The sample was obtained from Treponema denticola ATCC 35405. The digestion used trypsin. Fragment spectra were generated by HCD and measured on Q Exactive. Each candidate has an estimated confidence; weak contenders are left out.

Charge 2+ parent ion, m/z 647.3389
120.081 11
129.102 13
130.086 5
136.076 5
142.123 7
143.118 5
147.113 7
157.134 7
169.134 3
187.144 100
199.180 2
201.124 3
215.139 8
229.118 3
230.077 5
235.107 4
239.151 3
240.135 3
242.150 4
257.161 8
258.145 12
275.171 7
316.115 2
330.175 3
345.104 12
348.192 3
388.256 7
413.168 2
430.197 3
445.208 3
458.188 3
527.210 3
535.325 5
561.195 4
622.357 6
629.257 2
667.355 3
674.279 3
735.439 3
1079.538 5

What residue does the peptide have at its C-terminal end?
Lysine, symbol K.

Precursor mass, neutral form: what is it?
1292.663 Da, from (m/z − 1.00728) × 2.

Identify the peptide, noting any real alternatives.
TIDNDLSFIQK
ID confidence: 99%
Runners-up: -

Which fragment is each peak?
120.081 imm(F); 129.102 y1-H2O; 130.086 y1-NH3; 147.113 y1; 187.144 a2; 201.124 LS internal; 215.139 b2; 229.118 ID internal; 230.077 DN internal; 235.107 SF internal; 242.150 IQ internal; 257.161 y2-H2O; 258.145 y2-NH3; 275.171 y2; 345.104 DND internal; 348.192 LSF internal; 388.256 y3; 458.188 IDND internal; 535.325 y4; 622.357 y5; 735.439 y6; 1079.538 y9